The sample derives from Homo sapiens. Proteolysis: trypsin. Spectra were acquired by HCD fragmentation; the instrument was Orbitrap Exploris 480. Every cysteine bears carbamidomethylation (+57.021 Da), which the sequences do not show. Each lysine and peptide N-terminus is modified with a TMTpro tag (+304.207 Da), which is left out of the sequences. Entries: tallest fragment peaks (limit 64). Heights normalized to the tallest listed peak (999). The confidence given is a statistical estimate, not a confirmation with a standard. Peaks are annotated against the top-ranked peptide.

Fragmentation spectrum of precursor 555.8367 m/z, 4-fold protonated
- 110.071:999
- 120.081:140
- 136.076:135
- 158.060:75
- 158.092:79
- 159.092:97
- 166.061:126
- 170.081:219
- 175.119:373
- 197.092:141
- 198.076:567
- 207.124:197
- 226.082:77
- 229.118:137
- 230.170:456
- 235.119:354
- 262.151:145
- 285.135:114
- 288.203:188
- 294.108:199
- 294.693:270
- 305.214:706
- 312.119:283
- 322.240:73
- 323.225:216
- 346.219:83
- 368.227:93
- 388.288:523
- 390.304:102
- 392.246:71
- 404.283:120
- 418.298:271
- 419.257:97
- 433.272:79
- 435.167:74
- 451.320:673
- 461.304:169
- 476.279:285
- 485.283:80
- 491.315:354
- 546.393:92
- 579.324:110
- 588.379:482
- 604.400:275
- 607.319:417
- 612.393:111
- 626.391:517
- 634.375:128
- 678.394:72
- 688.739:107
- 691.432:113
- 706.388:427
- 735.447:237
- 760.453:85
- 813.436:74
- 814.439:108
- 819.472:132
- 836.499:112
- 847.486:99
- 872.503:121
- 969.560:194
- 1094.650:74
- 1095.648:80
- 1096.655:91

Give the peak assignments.
451.320 y1 +K, 588.379 y2 +H, 294.693 y2++, 735.447 y3 +F, 368.227 y3++, 872.503 y4 +H, 969.560 y5 +P, 485.283 y5++, 419.257 b1 +N, 476.279 b2 +G, 607.319 b3 +M, 706.388 b4 +V, 819.472 b5 +L, 626.391 b6++ +K, 579.324 a3, 678.394 a4, 110.071 immonium H, 120.081 immonium F, 305.214 tag ion

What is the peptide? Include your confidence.
NGMVLKPHFHK
Est. probability: 0.99